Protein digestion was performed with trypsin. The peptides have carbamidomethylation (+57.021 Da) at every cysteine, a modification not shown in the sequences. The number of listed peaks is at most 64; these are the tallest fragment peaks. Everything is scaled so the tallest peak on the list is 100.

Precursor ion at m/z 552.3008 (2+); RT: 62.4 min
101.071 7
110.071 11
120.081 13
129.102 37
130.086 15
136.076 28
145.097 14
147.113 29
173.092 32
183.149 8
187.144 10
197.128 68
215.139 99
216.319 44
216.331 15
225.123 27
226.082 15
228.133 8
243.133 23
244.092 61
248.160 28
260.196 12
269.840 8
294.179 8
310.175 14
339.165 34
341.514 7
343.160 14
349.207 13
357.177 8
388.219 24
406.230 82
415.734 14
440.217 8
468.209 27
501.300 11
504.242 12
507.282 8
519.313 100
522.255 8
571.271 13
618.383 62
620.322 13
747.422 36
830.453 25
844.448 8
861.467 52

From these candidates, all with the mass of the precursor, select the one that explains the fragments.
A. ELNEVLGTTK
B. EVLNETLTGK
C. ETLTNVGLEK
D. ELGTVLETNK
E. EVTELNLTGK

ELNEVLGTTK, candidate A.

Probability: 0.99
Ion assignments:
- 147.113: y1
- 248.160: y2
- 349.207: y3
- 406.230: y4
- 519.313: y5
- 618.383: y6
- 747.422: y7
- 861.467: y8
- 243.133: b2
- 357.177: b3
- 129.102: y1-H2O
- 130.086: y1-NH3
- 388.219: y4-H2O
- 501.300: y5-H2O
- 844.448: y8-NH3
- 225.123: b2-H2O
- 339.165: b3-H2O
- 468.209: b4-H2O
- 215.139: a2
- 226.082: int(NE-H2O)
- 228.133: int(LN)
- 244.092: int(NE)
- 343.160: int(NEV)